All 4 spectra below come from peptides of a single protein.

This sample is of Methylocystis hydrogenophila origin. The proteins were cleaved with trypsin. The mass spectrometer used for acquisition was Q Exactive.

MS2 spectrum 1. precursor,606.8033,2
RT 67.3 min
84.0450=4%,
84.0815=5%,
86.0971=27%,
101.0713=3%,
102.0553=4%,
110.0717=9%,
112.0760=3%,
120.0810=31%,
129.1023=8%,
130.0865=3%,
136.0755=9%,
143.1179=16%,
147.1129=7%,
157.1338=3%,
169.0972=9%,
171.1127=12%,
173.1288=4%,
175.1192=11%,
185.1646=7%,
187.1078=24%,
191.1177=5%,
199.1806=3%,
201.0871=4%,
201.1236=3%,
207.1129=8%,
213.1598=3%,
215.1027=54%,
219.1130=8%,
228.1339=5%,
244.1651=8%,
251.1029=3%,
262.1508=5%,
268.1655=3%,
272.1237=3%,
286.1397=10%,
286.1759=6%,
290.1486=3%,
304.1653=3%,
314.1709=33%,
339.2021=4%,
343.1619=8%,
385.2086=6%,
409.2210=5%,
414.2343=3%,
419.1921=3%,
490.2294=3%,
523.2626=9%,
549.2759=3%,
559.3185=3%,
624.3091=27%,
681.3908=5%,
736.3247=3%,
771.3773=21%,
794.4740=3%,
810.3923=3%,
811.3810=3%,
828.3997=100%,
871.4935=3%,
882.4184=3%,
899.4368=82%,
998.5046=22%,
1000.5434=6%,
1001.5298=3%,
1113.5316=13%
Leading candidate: VDVAGFTNFSR [0.99]
Peak identities: {"y1": 175.1192, "y2": 262.1508, "y3": 409.2210, "y4": 523.2626, "y5": 624.3091, "y6": 771.3773, "y7": 828.3997, "y8": 899.4368, "y9": 998.5046, "y10": 1113.5316, "b2": 215.1027, "b3": 314.1709, "b4": 385.2086, "y7-H2O": 810.3923, "y7-NH3": 811.3810, "y8-NH3": 882.4184, "a2": 187.1078, "a3": 286.1759, "internal VA-CO": 143.1179, "internal VA": 171.1127, "internal VAG": 228.1339, "internal DVA": 286.1397, "internal DVAG": 343.1619, "Imm-F": 120.0810}

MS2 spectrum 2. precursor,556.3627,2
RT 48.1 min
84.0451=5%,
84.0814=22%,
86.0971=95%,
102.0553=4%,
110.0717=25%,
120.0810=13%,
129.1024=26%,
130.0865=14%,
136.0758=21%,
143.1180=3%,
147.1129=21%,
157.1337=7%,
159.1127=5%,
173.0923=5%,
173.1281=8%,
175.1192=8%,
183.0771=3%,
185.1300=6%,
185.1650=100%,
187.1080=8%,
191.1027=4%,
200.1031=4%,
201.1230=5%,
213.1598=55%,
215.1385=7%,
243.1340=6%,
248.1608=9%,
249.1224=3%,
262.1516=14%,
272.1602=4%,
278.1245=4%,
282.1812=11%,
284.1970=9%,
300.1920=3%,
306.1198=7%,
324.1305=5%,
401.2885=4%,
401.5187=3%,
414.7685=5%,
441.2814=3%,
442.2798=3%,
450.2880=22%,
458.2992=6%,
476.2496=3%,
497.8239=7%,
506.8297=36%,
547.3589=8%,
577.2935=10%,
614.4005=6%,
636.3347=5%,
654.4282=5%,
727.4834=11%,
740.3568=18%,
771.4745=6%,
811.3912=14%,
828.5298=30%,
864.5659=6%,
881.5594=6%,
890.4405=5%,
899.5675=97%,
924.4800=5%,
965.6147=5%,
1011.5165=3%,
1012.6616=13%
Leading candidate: VLATLRPLTK [0.99]
Peak identities: {"y1": 147.1129, "y2": 248.1608, "y4": 458.2992, "y5": 614.4005, "y6": 727.4834, "y7": 828.5298, "y7++": 414.7685, "y8": 899.5675, "y8++": 450.2880, "y9++": 506.8297, "b2": 213.1598, "b3": 284.1970, "b6": 654.4282, "b8": 864.5659, "b9": 965.6147, "y1-H2O": 129.1024, "y1-NH3": 130.0865, "y8-H2O": 881.5594, "y8-H2O++": 441.2814, "y9-H2O++": 497.8239, "a2": 185.1650, "precursor-H2O++": 547.3589, "internal LA-CO": 157.1337, "internal AT": 173.0923, "internal LA": 185.1300, "internal TL": 215.1385, "internal ATLR": 442.2798, "Imm-K-NH3": 84.0814, "Imm-L/I": 86.0971}
Likely also present: VSLAYTVDSR [z=2] - y1 175.1192, b2 187.1080, y2 262.1516, b3 300.1920, y4 476.2496, y5 577.2935, y6 740.3568, y7 811.3912, y8 924.4800, y9 1011.5165

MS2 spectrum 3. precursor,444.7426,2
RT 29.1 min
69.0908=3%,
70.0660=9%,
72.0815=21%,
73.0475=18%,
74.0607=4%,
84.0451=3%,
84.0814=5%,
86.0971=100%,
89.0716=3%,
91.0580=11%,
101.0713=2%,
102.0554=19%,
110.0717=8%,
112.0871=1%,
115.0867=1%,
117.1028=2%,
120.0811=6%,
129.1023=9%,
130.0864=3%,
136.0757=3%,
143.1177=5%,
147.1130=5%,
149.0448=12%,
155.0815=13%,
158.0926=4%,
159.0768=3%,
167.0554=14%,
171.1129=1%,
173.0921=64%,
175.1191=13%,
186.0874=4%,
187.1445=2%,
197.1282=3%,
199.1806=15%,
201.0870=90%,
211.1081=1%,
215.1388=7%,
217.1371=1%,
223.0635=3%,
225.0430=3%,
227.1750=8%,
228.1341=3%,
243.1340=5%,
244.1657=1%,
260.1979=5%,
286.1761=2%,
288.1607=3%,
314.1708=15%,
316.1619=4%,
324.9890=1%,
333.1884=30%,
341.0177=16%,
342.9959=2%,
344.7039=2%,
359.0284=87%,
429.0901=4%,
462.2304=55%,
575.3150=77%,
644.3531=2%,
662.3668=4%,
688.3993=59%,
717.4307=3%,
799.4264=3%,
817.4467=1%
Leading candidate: AEILEGTR [0.99]
Peak identities: {"y1": 175.1191, "y3": 333.1884, "y4": 462.2304, "y5": 575.3150, "y5++": 288.1607, "y6": 688.3993, "y6++": 344.7039, "y7": 817.4467, "b2": 201.0870, "b3": 314.1708, "y1-NH3": 158.0926, "y3-NH3": 316.1619, "y7-H2O": 799.4264, "a2": 173.0921, "a3": 286.1761, "internal GT": 159.0768, "internal IL-CO": 199.1806, "internal EI-CO": 215.1388, "internal IL": 227.1750, "internal EI": 243.1340, "Imm-T": 74.0607, "Imm-E-H2O": 84.0451, "Imm-L/I": 86.0971, "Imm-E": 102.0554, "Imm-R-NH3": 112.0871}

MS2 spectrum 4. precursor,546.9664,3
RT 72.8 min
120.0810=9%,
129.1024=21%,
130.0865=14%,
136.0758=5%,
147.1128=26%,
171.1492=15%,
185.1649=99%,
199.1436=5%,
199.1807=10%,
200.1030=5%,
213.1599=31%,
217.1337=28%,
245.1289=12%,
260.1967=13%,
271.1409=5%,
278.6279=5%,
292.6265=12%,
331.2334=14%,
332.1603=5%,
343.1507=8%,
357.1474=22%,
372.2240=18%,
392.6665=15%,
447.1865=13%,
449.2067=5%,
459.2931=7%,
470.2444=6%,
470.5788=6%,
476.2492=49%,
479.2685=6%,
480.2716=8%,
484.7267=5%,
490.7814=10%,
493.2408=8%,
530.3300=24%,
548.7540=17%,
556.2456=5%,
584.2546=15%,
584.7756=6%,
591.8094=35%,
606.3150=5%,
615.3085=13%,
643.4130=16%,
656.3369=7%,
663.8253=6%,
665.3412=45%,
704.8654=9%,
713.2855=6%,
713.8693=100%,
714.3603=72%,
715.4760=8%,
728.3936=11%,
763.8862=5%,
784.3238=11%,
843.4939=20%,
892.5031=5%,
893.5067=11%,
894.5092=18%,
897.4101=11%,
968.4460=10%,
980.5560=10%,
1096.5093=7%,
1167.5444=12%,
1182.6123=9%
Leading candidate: VLPFSDHEAIAQALK [0.99]
Peak identities: {"y1": 147.1128, "y2": 260.1967, "y3": 331.2334, "y4": 459.2931, "y5": 530.3300, "y6": 643.4130, "y8": 843.4939, "y9": 980.5560, "y9++": 490.7814, "y11": 1182.6123, "y11++": 591.8094, "y12++": 665.3412, "y13++": 713.8693, "y13+++": 476.2492, "b2": 213.1599, "y1-H2O": 129.1024, "y1-NH3": 130.0865, "y12-H2O++": 656.3369, "y13-H2O++": 704.8654, "a2": 185.1649, "internal AQ": 200.1030, "internal PF-CO": 217.1337, "internal PF": 245.1289, "internal AQA": 271.1409, "internal PFS": 332.1603, "internal PFSD": 447.1865, "internal PFSDHE": 713.2855, "Imm-F": 120.0810}

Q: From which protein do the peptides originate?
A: UDP-N-acetylmuramoyl-L-alanyl-D-glutamate--2,6-diaminopimelate ligase (murE, A0A3G8M4P9, Methylocystis rosea).

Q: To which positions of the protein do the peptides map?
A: VDVAGFTNFSR (187-197), VLATLRPLTK (354-363), AEILEGTR (412-419), VLPFSDHEAIAQALK (465-479).

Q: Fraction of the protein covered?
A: 9% coverage, from 44 of 483 residues.